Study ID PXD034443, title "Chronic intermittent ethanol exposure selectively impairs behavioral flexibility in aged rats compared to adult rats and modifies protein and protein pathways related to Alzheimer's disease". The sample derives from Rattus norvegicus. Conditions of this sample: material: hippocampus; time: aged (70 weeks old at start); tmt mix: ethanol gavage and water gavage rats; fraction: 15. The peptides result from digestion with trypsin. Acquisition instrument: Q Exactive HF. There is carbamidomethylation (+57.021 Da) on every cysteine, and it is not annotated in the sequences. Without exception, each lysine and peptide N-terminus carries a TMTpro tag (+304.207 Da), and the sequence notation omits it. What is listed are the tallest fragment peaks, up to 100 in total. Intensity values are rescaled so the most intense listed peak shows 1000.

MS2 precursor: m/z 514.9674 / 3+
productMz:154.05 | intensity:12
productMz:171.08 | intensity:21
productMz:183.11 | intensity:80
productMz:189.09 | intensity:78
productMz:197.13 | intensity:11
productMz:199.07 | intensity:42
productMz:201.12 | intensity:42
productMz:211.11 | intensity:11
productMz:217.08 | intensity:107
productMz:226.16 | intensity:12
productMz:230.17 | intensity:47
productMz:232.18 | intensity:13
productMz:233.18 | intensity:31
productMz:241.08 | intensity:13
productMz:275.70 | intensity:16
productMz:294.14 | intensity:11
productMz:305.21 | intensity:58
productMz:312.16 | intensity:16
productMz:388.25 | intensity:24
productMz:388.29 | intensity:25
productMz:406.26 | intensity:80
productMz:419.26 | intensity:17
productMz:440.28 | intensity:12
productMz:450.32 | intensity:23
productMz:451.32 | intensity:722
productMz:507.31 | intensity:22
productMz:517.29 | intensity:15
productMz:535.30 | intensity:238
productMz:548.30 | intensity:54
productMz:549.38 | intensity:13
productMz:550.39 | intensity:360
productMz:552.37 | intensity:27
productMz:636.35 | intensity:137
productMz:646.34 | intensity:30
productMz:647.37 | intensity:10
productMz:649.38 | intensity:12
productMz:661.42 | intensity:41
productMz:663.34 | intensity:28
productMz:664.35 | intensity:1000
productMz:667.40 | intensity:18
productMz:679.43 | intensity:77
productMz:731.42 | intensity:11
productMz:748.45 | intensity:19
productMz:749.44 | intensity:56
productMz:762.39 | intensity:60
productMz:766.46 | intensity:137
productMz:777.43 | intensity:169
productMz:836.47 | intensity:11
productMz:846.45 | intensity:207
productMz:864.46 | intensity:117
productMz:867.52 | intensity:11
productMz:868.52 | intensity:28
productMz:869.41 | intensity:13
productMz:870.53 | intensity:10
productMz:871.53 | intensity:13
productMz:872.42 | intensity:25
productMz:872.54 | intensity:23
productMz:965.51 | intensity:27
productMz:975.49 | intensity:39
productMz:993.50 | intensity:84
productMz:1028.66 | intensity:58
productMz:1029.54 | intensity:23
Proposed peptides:
1) TEEISEVK, probability 99%
Chemical formula: C55[13C]14H117N11[15N]4O23
Calculated monoisotopic mass: 1541.8798 Da
Explained intensity: 85%
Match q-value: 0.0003
Protein's organism: Rattus norvegicus
Precursor neutral mass: 1541.880 Da
Fragment annotation: 451.32 = y(1), 226.16 = y(1)++, 550.39 = y(2), 275.70 = y(2)++, 679.43 = y(3), 766.46 = y(4), 406.26 = b(1), 535.30 = b(2), 664.35 = b(3), 777.43 = b(4), 864.46 = b(5), 993.50 = b(6), 661.42 = y(3)-H2O, 748.45 = y(4)-H2O, 749.44 = y(4)-NH3, 517.29 = b(2)-H2O, 646.34 = b(3)-H2O, 846.45 = b(5)-H2O, 975.49 = b(6)-H2O, 507.31 = a(2), 636.35 = a(3), 836.47 = a(5), 965.51 = a(6), 183.11 = internal-IS-H2O, 189.09 = internal-SE-CO, 199.07 = internal-SE-H2O, 201.12 = internal-IS, 217.08 = internal-SE, 305.21 = tag ion